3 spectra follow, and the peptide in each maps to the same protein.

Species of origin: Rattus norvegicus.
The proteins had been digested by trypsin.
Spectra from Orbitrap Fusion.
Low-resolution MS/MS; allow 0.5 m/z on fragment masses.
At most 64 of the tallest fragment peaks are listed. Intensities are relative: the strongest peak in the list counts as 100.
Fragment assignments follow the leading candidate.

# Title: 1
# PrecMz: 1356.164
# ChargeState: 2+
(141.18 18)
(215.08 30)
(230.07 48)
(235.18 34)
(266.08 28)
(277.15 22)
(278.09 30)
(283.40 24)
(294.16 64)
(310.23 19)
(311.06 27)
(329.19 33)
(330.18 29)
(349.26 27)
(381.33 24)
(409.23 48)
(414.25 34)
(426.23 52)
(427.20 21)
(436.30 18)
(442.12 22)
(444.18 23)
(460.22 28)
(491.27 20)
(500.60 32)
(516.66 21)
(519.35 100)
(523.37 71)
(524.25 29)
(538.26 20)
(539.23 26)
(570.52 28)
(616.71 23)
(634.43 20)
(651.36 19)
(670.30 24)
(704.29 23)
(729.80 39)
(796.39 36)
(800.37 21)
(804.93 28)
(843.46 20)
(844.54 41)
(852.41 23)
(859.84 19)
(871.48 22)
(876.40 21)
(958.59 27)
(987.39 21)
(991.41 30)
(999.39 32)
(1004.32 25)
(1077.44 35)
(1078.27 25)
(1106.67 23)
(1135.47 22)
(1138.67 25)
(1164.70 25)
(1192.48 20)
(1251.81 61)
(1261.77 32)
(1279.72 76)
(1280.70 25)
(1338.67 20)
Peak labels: 278.09 [y2+]; 349.26 [y3+]; 436.30 [y4+]; 523.37 [y5+]; 670.30 [y6+]; 844.54 [y8+]; 991.41 [y9+]; 294.16 [b2+]; 519.35 [b4+]; 800.37 [b7+]; 871.48 [b8+]; 958.59 [b9+]; 1192.48 [b11+]; 1279.72 [b12+]; 1138.67 [b22++]; 277.15 [b2-NH3+]; 1261.77 [b12-H2O+]; 266.08 [a2+]; 491.27 [a4+]; 843.46 [a8+]; 1164.70 [a11+]; 1251.81 [a12+]; 524.25 [y5+ isotope]; 1280.70 [b12+ isotope]
Assignment: RHPQPLAASFSSPGSSLFSSFSSAMK
Match probability: 0.99

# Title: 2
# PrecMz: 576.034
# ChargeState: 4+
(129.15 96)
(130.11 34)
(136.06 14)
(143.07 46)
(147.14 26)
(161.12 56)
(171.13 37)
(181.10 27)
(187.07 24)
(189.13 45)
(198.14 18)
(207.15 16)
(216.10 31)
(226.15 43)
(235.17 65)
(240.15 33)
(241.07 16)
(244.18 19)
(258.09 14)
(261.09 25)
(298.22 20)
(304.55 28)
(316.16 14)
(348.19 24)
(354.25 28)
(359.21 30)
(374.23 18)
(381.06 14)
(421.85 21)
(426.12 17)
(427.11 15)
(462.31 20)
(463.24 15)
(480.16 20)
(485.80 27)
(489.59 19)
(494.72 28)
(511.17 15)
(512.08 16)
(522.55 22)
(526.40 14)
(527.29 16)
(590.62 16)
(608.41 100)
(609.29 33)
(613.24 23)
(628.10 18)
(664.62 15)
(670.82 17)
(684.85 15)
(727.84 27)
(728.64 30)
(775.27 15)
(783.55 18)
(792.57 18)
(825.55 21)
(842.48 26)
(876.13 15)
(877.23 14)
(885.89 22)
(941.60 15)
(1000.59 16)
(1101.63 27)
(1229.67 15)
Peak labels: 147.14 [y1+]; 261.09 [y2+]; 374.23 [y3+]; 608.41 [y5+]; 842.48 [y7+]; 421.85 [y7++]; 1000.59 [y9+]; 1101.63 [y10+]; 1229.67 [y11+]; 727.84 [y13++]; 485.80 [y13+++]; 792.57 [y14++]; 189.13 [b2+]; 129.15 [y1-H2O+]; 244.18 [y2-NH3+]; 783.55 [y14-H2O++]; 171.13 [b2-H2O+]; 161.12 [a2+]; 609.29 [y5+ isotope]
Assignment: STSQQGEEPQKTASPHPHLNK
Match probability: 0.99

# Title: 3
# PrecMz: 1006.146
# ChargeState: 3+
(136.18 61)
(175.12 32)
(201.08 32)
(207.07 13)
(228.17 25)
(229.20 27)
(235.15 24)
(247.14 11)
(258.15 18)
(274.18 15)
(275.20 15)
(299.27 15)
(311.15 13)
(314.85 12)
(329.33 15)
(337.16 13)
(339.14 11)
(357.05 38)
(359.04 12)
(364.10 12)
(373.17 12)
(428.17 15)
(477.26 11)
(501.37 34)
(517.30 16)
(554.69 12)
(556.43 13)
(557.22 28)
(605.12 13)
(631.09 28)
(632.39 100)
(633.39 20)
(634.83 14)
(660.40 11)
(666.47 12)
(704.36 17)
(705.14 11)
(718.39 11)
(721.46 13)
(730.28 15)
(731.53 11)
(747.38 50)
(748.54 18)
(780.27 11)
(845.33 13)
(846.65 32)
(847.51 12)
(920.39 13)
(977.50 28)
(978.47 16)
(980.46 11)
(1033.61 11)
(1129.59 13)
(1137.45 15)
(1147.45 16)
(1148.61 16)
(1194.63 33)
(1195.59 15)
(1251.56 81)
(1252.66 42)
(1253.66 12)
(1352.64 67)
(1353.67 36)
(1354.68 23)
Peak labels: 175.12 [y1+]; 274.18 [y2+]; 373.17 [y3+]; 501.37 [y4+]; 632.39 [y5+]; 747.38 [y6+]; 846.65 [y7+]; 977.50 [y8+]; 1137.45 [y9+]; 1194.63 [y10+]; 1251.56 [y11+]; 1352.64 [y12+]; 229.20 [b2+]; 357.05 [b3+]; 428.17 [b4+]; 557.22 [b5+]; 704.36 [b6+]; 920.39 [b8+]; 1033.61 [b9+]; 1147.45 [b10+]; 339.14 [b3-H2O+]; 1129.59 [b10-H2O+]; 201.08 [a2+]; 136.18 [imm(Y)]; 633.39 [y5+ isotope]; 748.54 [y6+ isotope]; 847.51 [y7+ isotope]; 978.47 [y8+ isotope]; 1195.59 [y10+ isotope]; 1252.66 [y11+ isotope]; 1353.67 [y12+ isotope]
Assignment: VEQAEFSELNLAAYVTGGC[Carbamidomethyl]MVDMQVVR
Match probability: 0.99

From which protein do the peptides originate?
Synapsin-3 (Syn3, O70441).

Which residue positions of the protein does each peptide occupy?
RHPQPLAASFSSPGSSLFSSFSSAMK (43-68), VEQAEFSELNLAAYVTGGCMVDMQVVR (121-147), STSQQGEEPQKTASPHPHLNK (517-537).

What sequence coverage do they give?
Of the 579 residues in the protein, the peptides cover 74, or 13%.